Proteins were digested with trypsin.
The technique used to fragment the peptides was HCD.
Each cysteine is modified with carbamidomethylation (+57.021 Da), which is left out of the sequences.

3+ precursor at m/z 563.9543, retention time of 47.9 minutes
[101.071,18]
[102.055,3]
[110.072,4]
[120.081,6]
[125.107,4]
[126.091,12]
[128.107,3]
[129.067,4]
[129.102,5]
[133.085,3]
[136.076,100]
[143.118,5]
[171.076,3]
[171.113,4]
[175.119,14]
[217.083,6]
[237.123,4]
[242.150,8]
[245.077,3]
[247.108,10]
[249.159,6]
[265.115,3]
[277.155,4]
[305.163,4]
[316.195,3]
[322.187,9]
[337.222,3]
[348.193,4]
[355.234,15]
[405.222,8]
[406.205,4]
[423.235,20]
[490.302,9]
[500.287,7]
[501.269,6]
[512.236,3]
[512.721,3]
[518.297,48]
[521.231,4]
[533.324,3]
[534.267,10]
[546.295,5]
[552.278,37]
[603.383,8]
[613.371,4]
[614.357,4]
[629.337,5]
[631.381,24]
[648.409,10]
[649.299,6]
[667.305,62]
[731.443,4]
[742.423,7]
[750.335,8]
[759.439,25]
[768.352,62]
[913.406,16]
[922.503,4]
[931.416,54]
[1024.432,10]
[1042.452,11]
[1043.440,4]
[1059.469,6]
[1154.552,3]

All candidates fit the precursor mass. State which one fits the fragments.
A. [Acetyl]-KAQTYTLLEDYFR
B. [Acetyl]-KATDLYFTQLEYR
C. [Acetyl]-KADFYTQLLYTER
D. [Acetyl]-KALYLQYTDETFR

Final answer: D, [Acetyl]-KALYLQYTDETFR. Ion types: b and y; matched: 4 for A, 3 for B, 6 for C and 16 for D.

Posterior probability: 0.99
Ion assignments:
y1	175.12
y2	322.19
y3	423.24
y4	552.28
y5	667.31
y6	768.35
y7	931.42
y8	1059.47
b1	171.11
b2	242.15
b3	355.23
b4	518.30
b5	631.38
b5²⁺	316.20
b6	759.44
b7	922.50
y2-NH3	305.16
y3-H2O	405.22
y3-NH3	406.21
y4-H2O	534.27
y5-H2O	649.30
y6-H2O	750.34
y7-H2O	913.41
y8-NH3	1042.45
y8-H2O²⁺	521.23
y9-H2O	1154.55
b3-H2O	337.22
b4-H2O	500.29
b4-NH3	501.27
b5-H2O	613.37
b5-NH3	614.36
a1	143.12
a4	490.30
a5	603.38
a6	731.44
internal TD	217.08
internal DE	245.08
internal LY-CO	249.16
internal LY	277.16
internal ALY	348.19
immonium Q	101.07
immonium E	102.06
immonium F	120.08
immonium Y	136.08